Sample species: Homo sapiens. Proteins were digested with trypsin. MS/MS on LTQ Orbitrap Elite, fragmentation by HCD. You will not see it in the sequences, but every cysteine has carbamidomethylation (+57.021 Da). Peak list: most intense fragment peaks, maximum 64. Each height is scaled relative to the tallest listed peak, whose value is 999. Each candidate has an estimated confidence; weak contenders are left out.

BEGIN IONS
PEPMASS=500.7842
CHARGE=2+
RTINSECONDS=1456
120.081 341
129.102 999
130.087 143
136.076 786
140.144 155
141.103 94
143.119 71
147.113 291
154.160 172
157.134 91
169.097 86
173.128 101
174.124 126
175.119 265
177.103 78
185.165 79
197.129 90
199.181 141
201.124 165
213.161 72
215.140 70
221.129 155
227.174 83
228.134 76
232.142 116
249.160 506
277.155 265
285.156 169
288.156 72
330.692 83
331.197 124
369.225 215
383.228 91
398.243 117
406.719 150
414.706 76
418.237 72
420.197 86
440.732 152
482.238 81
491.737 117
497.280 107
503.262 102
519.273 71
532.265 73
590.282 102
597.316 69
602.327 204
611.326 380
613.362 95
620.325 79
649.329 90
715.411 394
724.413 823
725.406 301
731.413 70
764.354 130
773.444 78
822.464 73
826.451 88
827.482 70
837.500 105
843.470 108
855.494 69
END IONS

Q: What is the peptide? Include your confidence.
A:
1. YLLNQPPR (confidence 0.99)

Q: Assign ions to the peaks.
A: y1 = 175.119, y3 = 369.225, y4 = 497.280, y5 = 611.326, y6 = 724.413, y7 = 837.500, b2 = 277.155, b7 = 826.451, a2 = 249.160, imm(Y) = 136.076

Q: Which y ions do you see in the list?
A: y1, y3, y4, y5, y6 and y7.